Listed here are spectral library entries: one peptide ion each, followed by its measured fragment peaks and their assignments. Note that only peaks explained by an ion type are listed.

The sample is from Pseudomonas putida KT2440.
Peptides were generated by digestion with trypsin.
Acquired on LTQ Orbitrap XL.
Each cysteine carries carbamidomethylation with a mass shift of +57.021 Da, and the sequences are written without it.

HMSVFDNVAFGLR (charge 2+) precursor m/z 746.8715
110.071; 820 H immonium
120.081; 131 F immonium
175.118; 117 y1
241.111; 189 a2
269.106; 925 b2
356.136; 62 b3
737.869; 64 prec-H2O^2+
776.437; 132 y7
891.467; 36 y8
1038.535; 270 y9
1137.606; 75 y10
1224.630; 999 y11
1355.667; 350 y12
Conf.: near certain

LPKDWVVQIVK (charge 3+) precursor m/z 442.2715
129.102; 999 y1-H2O
130.086; 164 y1-NH3
147.112; 378 y1
159.091; 43 W immonium
226.154; 334 internal PK
228.134; 310 internal VQ
246.181; 363 y2
341.182; 109 internal PKD
341.217; 171 internal VQI
359.263; 234 y3
470.295; 267 y4-NH3
487.321; 410 y4
557.832; 163 y9^2+
586.390; 785 y5
606.359; 609 y10^2+
640.339; 235 b5
739.406; 309 b6
986.565; 446 y8
Conf.: near certain